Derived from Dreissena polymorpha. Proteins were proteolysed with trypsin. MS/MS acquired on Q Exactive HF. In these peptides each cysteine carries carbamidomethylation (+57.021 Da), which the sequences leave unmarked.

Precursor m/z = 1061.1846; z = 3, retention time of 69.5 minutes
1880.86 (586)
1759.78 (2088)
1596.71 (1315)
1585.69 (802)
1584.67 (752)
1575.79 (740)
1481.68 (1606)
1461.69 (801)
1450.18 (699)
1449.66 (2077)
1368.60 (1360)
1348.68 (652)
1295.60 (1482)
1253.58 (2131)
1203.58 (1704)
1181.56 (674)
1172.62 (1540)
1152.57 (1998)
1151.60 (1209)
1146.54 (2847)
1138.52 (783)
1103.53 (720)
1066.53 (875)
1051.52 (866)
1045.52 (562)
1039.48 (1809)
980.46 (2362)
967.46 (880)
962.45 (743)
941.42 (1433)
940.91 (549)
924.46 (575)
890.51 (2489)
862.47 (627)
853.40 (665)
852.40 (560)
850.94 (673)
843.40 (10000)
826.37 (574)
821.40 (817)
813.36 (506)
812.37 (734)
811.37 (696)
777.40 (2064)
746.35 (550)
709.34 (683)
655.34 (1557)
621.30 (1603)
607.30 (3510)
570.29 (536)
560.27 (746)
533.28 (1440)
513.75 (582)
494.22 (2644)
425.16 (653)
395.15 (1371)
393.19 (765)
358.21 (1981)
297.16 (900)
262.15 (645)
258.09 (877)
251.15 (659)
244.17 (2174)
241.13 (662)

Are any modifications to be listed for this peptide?
No modifications to list.

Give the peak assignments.
244.17 [y2], 358.21 [y3], 560.27 [y5], 746.35 [y6], 843.40 [y7], 980.46 [y8], 1253.58 [y10], 1368.60 [y11], 1481.68 [y12], 1596.71 [y13], 1759.78 [y14], 1146.54 [y19++], 1449.66 [y24++], 777.40 [b7], 890.51 [b8], 1172.62 [b11], 655.34 [b12++], 850.94 [b15++], 826.37 [y7-NH3], 962.45 [y8-H2O], 251.15 [int. HL], 258.09 [int. PC], 395.15 [int. PCH], 494.22 [int. PCHV], 533.28 [int. PGQHL], 607.30 [int. PCHVL]

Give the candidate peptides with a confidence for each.
GLLPCHVLPGQHLYDIDCIHPWSDNPK 0.99